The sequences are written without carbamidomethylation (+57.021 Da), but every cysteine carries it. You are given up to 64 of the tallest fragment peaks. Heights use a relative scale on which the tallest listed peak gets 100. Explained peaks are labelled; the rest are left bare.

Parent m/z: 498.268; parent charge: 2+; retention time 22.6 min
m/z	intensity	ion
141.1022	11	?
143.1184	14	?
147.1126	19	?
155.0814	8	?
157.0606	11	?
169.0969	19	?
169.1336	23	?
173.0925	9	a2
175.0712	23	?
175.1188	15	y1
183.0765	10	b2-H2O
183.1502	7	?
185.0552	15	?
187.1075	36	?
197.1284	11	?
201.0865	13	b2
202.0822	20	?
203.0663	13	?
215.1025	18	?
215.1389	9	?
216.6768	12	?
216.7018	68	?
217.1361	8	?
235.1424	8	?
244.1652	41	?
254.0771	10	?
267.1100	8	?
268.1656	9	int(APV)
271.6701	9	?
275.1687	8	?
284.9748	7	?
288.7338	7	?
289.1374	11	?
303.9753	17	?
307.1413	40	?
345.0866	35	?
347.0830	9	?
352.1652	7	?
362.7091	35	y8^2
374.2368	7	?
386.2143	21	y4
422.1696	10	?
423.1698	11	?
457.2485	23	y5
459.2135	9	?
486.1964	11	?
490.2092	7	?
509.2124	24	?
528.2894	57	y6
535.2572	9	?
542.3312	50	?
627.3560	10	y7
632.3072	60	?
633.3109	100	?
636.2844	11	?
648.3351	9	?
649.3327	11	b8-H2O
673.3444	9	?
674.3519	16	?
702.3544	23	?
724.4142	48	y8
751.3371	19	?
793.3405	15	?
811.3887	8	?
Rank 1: EAAPVAAGPGR
ID confidence: 99%
Modified residues: none
Chemical formula: C42H70N14O14
Share of listed intensity explained: 21%
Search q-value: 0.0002
Precursor neutral mass: 994.521 Da

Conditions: organism=Bos taurus. Recorded for this sample: material: hypothalamic arcuate nucleus. Cleaved with trypsin. The mass spectrometer used was Q Exactive HF, with HCD as the fragmentation method.